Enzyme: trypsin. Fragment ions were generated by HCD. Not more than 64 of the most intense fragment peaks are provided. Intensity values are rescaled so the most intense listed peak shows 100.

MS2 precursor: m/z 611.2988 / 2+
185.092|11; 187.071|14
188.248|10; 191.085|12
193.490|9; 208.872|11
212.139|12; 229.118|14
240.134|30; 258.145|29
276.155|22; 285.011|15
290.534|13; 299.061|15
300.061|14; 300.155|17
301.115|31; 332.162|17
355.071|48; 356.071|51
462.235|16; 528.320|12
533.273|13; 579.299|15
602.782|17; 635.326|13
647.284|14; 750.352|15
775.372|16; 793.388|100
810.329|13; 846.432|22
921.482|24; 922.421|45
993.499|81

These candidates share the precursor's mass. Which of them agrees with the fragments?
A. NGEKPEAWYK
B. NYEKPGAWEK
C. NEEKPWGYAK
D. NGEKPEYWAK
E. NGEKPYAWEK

Answer E: NGEKPYAWEK. Matched b and y ions per candidate: 3 for A, 3 for B, 0 for C, 3 for D and 6 for E.

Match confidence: high, 99%
Fragment ions: {"793.388": "y6", "301.115": "b3", "258.145": "y2-H2O", "921.482": "y7", "276.155": "y2", "602.782": "p-NH3++", "332.162": "int. PYA", "775.372": "y6-H2O", "462.235": "y3", "647.284": "int. PYAWE", "533.273": "y4"}